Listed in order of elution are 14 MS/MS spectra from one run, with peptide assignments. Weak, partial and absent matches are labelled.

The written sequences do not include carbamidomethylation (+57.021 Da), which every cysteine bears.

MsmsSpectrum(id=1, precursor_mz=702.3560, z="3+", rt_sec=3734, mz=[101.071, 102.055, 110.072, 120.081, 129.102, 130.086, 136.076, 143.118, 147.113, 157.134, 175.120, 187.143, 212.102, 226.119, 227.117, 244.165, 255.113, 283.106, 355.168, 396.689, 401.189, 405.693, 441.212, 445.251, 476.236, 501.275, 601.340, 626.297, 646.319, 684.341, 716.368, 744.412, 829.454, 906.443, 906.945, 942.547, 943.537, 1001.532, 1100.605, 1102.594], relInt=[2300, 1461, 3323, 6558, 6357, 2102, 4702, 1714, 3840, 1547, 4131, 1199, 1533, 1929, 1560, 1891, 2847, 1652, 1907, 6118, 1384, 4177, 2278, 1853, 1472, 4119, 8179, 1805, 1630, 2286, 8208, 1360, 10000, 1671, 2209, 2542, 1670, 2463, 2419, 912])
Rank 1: (ac)-MVSM(ox)PQTTAGTILDGVNVGR
Probability correct: 50%
Alternatives: (ac)-M(ox)VSMPQTTAGTILDGVNVGR, probability 40%
The peaks do not settle the modification site.
Marked peaks (best match):
101.07: immonium Q
175.12: y1
255.11: b2-H2O
445.25: y4
601.34: y6
716.37: y7
829.45: y8
1100.61: y11

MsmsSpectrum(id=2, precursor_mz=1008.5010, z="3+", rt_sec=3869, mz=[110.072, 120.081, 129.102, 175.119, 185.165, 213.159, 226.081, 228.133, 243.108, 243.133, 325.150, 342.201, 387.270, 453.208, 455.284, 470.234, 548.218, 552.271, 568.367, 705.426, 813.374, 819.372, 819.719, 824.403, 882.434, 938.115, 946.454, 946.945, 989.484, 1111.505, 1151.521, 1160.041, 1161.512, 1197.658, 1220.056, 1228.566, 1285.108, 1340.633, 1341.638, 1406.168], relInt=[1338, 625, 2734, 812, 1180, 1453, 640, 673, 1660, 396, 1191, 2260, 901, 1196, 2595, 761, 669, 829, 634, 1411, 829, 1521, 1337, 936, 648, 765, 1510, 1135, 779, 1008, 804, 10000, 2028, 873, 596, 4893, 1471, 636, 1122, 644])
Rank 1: LVELIHPSQDEDRQSNASQTLCDIVR
Probability correct: 90%
Marked peaks:
110.07: immonium H
175.12: y1
185.17: a2
213.16: b2
243.13: int(EL)
342.20: b3
387.27: y3
455.28: b4
568.37: b5
705.43: b6
824.40: y14++
946.45: y16++
1111.51: y19++
1151.52: y20-NH3++
1160.04: y20++
1220.06: y21-NH3++
1228.57: y21++
1285.11: y22++
1341.64: y23++
1406.17: y24++

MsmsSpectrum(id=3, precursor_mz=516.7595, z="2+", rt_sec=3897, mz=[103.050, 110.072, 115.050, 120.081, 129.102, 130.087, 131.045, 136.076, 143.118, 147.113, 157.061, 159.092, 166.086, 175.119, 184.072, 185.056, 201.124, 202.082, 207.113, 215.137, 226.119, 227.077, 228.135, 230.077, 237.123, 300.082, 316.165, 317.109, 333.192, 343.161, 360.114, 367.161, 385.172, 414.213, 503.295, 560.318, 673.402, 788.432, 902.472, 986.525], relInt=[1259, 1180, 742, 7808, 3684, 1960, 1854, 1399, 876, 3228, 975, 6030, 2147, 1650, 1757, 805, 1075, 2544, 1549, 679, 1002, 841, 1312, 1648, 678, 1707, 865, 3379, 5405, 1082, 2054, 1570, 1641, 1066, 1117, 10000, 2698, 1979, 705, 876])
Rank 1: (carb)-SNDIGGLWK
Probability correct: 99%
Marked peaks:
103.05: a1
115.05: int(GG)
129.10: y1-H2O
130.09: y1-NH3
131.05: b1
147.11: y1
159.09: immonium W
202.08: int(ND-CO)
227.08: b2-H2O
228.14: int(IGG)
230.08: int(ND)
316.17: y2-NH3
333.19: y2
343.16: int(NDI)
360.11: b3
414.21: int(GGLW)
503.30: y4
560.32: y5
673.40: y6
788.43: y7
902.47: y8

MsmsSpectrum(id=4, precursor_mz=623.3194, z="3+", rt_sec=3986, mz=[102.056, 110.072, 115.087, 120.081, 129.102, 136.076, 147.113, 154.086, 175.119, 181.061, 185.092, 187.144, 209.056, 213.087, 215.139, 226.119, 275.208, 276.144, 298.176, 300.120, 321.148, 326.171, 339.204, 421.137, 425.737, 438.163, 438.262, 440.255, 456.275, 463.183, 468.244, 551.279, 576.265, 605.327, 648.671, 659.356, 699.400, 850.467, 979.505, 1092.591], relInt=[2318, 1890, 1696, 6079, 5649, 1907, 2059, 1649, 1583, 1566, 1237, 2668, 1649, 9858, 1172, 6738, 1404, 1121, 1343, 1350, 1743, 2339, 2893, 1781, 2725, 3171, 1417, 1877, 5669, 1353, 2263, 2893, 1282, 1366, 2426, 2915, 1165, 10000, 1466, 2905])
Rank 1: (pyro)-QNPDIPQLEPSDYLKK
Probability correct: 90%
Marked peaks:
102.06: immonium E
129.10: y1-H2O
136.08: immonium Y
147.11: y1
209.06: b2-NH3
275.21: y2
300.12: int(PSD)
326.17: int(PDI)
339.20: int(IPQ)
421.14: b4-NH3
425.74: y7++
438.16: b4
463.18: int(PSDY)
468.24: int(PQLE)
551.28: int(PDIPQ)
576.27: int(PSDYL)
659.36: y11++
850.47: y7
979.51: y8
1092.59: y9

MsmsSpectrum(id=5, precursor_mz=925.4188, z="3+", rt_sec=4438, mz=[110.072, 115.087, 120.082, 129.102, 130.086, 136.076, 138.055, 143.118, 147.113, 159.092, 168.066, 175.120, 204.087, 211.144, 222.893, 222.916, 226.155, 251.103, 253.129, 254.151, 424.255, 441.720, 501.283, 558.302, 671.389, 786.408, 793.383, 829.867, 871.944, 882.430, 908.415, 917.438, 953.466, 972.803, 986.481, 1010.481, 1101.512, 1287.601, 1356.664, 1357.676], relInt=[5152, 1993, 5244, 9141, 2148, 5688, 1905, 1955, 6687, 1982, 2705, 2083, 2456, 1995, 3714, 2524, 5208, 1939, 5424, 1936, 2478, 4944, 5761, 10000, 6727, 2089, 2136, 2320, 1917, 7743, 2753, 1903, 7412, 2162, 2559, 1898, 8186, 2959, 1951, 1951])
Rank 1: (ac)-M(ox)GIGLGSENAAGPCNWDEADIGPWAK
Probability correct: 90%
Marked peaks:
129.10: y1-H2O
130.09: y1-NH3
147.11: y1
159.09: immonium W
501.28: y4
558.30: y5
671.39: y6
786.41: y7
829.87: y14++
986.48: y9
1101.51: y10
1287.60: y11

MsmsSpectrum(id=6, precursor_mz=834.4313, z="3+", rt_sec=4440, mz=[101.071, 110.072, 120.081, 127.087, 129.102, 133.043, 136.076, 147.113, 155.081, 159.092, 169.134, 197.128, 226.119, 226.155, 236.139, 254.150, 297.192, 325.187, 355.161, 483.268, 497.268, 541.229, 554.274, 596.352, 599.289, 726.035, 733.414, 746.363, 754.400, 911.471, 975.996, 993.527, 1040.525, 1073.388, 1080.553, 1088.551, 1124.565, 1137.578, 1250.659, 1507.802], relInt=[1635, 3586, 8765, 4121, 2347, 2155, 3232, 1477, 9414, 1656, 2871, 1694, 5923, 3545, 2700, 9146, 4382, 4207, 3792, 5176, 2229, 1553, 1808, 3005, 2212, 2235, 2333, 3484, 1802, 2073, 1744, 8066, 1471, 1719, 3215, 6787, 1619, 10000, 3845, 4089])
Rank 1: GPVAPQEWQGSLLGSPYHLGPGPR picked at isotope +1
Probability correct: 90%
Marked peaks:
101.07: immonium Q
110.07: immonium H
127.09: a2
136.08: immonium Y
155.08: b2
159.09: immonium W
169.13: int(PV-CO)
197.13: int(PV)
226.12: int(PQ)
226.16: a3
236.14: b3-H2O
254.15: b3
297.19: a4
325.19: b4
355.16: int(PQE)
483.27: y5
497.27: y9++
596.35: y6
733.41: y7
754.40: y15++
911.47: y17++
976.00: y18++
993.53: y9
1080.55: y10
1088.55: y20++
1137.58: y11
1250.66: y12
1507.80: y15

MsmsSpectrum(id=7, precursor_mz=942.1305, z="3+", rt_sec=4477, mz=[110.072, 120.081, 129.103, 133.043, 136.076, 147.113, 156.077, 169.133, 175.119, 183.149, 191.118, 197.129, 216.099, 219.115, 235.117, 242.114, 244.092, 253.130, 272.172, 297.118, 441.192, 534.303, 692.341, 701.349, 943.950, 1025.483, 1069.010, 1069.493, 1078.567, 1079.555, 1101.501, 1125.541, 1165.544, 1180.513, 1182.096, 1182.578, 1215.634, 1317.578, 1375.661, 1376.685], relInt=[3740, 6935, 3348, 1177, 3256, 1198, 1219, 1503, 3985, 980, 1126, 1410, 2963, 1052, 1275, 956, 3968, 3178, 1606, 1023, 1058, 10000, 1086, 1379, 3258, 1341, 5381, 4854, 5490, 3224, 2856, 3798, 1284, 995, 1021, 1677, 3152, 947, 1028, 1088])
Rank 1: FANQILSYGAELDADHPGFKDPVYR picked at isotope +1
Probability correct: 90%
Marked peaks:
110.07: immonium H
120.08: immonium F
136.08: immonium Y
169.13: int(PV-CO)
175.12: y1
191.12: a2
197.13: int(PV)
219.12: b2
235.12: int(HP)
534.30: y4
692.34: y12-H2O++
701.35: y12++
943.95: y17++
1025.48: y18++
1069.01: y19++
1078.57: y9
1125.54: y20++
1182.10: y21++
1215.63: y10

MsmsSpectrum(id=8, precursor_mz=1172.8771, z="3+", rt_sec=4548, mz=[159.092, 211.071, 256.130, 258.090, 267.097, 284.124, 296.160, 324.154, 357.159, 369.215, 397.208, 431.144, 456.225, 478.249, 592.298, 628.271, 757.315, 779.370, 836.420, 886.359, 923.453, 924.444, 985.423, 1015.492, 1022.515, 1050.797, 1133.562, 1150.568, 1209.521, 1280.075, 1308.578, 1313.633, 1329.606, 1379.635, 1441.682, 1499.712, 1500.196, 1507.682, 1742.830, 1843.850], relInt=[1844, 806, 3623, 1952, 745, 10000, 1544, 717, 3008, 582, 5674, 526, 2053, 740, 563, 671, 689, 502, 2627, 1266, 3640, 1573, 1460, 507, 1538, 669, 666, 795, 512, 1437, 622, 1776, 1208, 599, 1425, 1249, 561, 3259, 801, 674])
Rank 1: (ac)-M(ox)EAIPCVVGDEEVWTSDVQYQVSPFNHGHK
Probability correct: 90%
Marked peaks:
159.09: immonium W
357.16: int(PCV)
456.23: int(PCVV)
478.25: y4
592.30: y5
628.27: int(PCVVGD)
836.42: y7
923.45: y8
1015.49: y17++
1022.52: y9
1133.56: y10-NH3
1150.57: y10
1280.08: y22++
1313.63: y11
1329.61: y23++
1441.68: y12
1507.68: y26++
1742.83: y15
1843.85: y16

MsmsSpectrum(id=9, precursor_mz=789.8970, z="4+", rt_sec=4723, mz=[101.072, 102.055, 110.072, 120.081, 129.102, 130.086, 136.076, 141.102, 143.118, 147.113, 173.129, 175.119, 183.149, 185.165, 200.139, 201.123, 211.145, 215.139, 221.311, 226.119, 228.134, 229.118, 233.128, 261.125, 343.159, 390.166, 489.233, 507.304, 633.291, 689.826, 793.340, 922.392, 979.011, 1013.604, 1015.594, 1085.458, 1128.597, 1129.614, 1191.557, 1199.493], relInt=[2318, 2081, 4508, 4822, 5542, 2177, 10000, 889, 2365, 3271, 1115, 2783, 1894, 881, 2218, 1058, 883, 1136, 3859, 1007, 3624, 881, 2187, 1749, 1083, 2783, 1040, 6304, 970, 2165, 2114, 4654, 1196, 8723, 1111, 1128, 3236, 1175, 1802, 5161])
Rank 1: TDREYQEYNPYEVLNLDPGATVAEIKK picked at isotope +1
Probability correct: 60%
Marked peaks:
101.07: immonium Q
102.06: immonium E
129.10: y1-H2O
130.09: y1-NH3
136.08: immonium Y
147.11: y1
173.13: int(TV-CO)
200.14: int(LN-CO)
201.12: int(TV)
226.12: int(PGA)
228.13: int(LN)
229.12: int(EV)
233.13: int(PY-CO)
261.13: int(PY)
343.16: int(NLD)
390.17: int(PYE)
489.23: int(PYEV)
507.30: y10++
793.34: b6
922.39: b7
1013.60: y10
1085.46: b8
1199.49: b9

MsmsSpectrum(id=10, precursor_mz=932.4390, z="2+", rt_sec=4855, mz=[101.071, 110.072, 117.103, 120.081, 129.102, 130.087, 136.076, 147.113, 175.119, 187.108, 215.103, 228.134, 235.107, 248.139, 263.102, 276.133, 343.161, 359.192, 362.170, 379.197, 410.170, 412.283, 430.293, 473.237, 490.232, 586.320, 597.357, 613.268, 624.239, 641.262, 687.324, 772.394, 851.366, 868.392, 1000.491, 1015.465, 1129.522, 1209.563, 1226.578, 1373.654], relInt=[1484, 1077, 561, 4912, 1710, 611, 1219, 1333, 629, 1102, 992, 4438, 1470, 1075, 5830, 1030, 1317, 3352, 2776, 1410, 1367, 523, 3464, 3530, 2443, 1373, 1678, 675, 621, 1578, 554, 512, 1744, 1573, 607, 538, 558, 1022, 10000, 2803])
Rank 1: FDVQFPENNWINPDK picked at isotope +1
Probability correct: 90%
Marked peaks:
101.07: immonium Q
120.08: immonium F
129.10: y1-H2O
130.09: y1-NH3
147.11: y1
187.11: int(DV-CO)
215.10: int(DV)
228.13: int(VQ)
235.11: a2
248.14: int(QF-CO)
263.10: b2
276.13: int(QF)
343.16: int(DVQ)
359.19: y3
362.17: b3
473.24: y4
490.23: b4
586.32: y5
641.26: int(PENNW)
687.32: y11++
772.39: y6
1000.49: y8
1129.52: y9
1209.56: y10-NH3
1226.58: y10
1373.65: y11

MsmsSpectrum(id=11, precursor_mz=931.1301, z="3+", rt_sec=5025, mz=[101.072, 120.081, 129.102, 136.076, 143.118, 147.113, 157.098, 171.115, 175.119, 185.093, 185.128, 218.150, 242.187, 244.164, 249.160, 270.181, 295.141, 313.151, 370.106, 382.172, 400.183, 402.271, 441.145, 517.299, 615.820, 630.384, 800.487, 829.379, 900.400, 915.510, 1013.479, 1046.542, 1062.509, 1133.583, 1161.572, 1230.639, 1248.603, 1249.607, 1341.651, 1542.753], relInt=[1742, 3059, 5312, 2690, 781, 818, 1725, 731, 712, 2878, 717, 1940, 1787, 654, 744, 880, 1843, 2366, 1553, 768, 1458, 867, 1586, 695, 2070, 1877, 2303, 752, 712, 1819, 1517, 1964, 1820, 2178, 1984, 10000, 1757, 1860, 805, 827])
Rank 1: YLKNEVEEGVSPSQ(deam)PSMDGILDAIAK
Probability correct: 50%
Alternatives: YLKNEVEEGVSPSQPSMDGILDAIAK picked at isotope +1, probability 45%
Deamidation and a 13C precursor both add about 1 Da.
Marked peaks (best match):
129.10: y1-H2O
136.08: immonium Y
147.11: y1
157.10: int(GV)
185.09: int(SP)
185.13: int(AI)
218.15: y2
242.19: int(LK)
249.16: a2
402.27: y4
517.30: y5
615.82: y12++
630.38: y6
800.49: y8
915.51: y9
1046.54: y10
1062.51: b9
1133.58: y11
1161.57: b10
1230.64: y12
1248.60: b11
1249.61: y24-NH3++
1341.65: y13-H2O

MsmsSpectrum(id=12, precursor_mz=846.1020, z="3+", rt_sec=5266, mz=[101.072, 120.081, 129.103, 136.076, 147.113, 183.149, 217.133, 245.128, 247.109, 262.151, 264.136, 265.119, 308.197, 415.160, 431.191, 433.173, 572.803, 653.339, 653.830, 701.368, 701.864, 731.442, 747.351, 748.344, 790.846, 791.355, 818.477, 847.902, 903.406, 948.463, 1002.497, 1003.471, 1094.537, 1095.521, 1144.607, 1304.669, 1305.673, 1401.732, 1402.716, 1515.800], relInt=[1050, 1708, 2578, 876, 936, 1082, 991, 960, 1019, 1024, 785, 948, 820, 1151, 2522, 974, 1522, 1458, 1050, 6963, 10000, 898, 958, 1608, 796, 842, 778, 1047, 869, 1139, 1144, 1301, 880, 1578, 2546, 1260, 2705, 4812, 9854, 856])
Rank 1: QYASLTGTQALPPLFSLGYHQ(deam)SR
Probability correct: 90%
Marked peaks:
101.07: a1
120.08: immonium F
136.08: immonium Y
245.13: y2-NH3
262.15: y2
264.14: a2
308.20: int(LPP)
433.17: b4-NH3
653.34: y11++
701.86: y12++
748.34: y6
948.46: y8
1003.47: b10-H2O
1095.52: y9
1305.67: y11
1402.72: y12
1515.80: y13

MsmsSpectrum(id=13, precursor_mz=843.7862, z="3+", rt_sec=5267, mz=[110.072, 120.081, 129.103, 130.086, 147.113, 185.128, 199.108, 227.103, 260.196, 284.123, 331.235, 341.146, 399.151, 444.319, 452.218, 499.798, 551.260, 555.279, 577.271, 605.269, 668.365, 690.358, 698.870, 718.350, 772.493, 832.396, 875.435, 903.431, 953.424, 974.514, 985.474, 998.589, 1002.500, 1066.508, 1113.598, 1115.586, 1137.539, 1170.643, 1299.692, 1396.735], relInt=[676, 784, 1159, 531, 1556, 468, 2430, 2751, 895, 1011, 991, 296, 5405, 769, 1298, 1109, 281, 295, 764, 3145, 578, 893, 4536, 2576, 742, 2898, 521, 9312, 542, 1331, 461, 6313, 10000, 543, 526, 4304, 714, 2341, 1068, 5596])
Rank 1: QAAVDHINAVIPEGDPENTLLALK picked at isotope +1
Probability correct: 85%
Marked peaks:
110.07: immonium H
129.10: y1-H2O
130.09: y1-NH3
147.11: y1
185.13: int(LA)
199.11: int(PE-CO)
227.10: int(PE)
260.20: y2
284.12: int(PEG)
331.24: y3
341.15: int(PEN)
399.15: int(PEGD)
444.32: y4
452.22: b9-NH3++
499.80: y9++
555.28: int(PENTL)
605.27: b6-NH3
668.37: int(PENTLL)
690.36: y13-NH3++
698.87: y13++
718.35: b7-NH3
772.49: y7
832.40: b8-NH3
903.43: b9-NH3
998.59: y9
1002.50: b10-NH3
1115.59: b11-NH3
1170.64: y11
1299.69: y12
1396.74: y13

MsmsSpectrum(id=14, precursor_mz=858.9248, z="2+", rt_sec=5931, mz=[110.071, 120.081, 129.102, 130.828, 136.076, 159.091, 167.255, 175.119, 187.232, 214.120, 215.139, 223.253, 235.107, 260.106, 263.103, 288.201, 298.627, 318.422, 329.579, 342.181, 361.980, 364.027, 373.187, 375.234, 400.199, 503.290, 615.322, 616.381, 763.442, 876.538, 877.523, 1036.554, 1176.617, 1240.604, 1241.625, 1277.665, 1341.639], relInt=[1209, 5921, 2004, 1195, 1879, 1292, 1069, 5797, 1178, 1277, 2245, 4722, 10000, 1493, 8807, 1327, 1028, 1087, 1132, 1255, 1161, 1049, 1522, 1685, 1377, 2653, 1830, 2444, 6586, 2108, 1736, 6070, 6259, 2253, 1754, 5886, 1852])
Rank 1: DFLTGM(ox)CLFLQSLR
Probability correct: 99%
Marked peaks:
120.08: immonium F
175.12: y1
215.14: int(LT)
235.11: a2
263.10: b2
288.20: y2
375.23: y3
503.29: y4
616.38: y5
763.44: y6
876.54: y7
1036.55: y8
1176.62: y10-CH4SO
1240.60: y10
1277.67: y11-CH4SO
1341.64: y11

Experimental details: Derived from Homo sapiens. The sample: material: liver tissue; method: LC-MS/MS, Q Exactive HF. Protease: trypsin. The fragments were produced by HCD.